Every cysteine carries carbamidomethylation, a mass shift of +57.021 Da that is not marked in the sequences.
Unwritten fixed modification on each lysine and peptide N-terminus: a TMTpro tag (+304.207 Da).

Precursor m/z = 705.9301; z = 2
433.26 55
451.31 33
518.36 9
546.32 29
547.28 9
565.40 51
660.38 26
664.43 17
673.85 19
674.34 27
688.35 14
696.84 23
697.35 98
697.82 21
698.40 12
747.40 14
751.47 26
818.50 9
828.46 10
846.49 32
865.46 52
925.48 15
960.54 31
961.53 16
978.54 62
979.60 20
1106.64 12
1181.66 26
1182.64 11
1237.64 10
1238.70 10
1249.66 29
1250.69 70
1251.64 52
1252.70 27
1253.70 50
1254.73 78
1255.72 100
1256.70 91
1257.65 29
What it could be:
  QINSVNK	firm, 99%
Chemical formula: C49[13C]14H109N13[15N]4O18 | Calculated monoisotopic mass: 1409.8488 Da | Explained intensity: 40% | Cleavages seen: 6 of 6 | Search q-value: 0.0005 | Order taken from the database: none
Annotated peaks: 697.35 precursor-H2O 2+, 978.54 y6, 865.46 y5, 565.40 y2, 451.31 y1, 846.49 b5, 960.54 b6, 546.32 b2, 660.38 b3, 751.47 y4, 979.60 y6 M+1, 664.43 y3, 747.40 b4, 828.46 b5-H2O, 818.50 a5, 518.36 a2, 547.28 b2 M+1

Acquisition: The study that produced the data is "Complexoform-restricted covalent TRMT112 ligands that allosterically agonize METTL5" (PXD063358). The origin of the sample is Homo sapiens. The sample: strain: Ramos; material: cells; extract: streptavidin enrichment of probe-labelled proteins (protein-directed ABPP); method: TMT multiplex, MS3, Orbitrap; multiplexed conditions: DMSO or competitors FWG-1A, FWG-1B, FWG-2A, FWG-2B (50 µM, 3 h) followed by alkyne probes FWG-3A, FWG-3B, FWG-4A, FWG-4B (10 µM, 1 h); fraction: 08. Proteins were subjected to digestion with trypsin. Fragmentation: CID. Fragment m/z values are accurate only to about 0.5.